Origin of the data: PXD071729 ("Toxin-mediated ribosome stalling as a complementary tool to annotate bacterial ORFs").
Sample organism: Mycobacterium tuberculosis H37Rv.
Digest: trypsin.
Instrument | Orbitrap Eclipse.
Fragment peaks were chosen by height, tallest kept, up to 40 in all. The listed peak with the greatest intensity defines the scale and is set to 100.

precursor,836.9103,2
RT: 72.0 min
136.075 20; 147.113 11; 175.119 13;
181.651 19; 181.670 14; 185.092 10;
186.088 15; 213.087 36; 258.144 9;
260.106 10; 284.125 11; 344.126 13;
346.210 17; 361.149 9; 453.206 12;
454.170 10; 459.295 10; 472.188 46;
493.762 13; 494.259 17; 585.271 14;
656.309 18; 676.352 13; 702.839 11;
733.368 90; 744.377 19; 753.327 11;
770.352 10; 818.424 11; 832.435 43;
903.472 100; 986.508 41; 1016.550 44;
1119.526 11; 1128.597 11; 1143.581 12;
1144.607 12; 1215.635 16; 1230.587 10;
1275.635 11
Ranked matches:
1. ANPDMQIAVGGC(+57.02)LAQK 99%
Modifications: carbamidomethylation on C12; Chemical formula: C69H117N21O23S2; Calculated mass: 1671.8073 Da; Bond coverage: 10 of 15; Protein match: tRNA-2-methylthio-N(6)-dimethylallyladenosine synthase (miaB, P9WK05); Organism: Mycobacterium tuberculosis; Order not shown by the fragments: A1-N2, P3-M5, G11-C12, A14-Q15
Identified fragments: 903.472: y(9), 733.368: y(7), 472.188: int(PDMQ), 1016.550: y(10), 832.435: y(8), 213.087: int(PD), 744.377: y(14)^2+, 656.309: int(PDMQIA), 346.210: y(3), 186.088: b(2), 585.271: int(PDMQI), 676.352: y(6), 344.126: int(PDM), 1144.607: y(11), 753.327: b(7)-17, 147.113: y(1), 185.092: int(PD-28), 260.106: int(MQ), 459.295: y(4), 770.352: b(7), 258.144: y(2)-17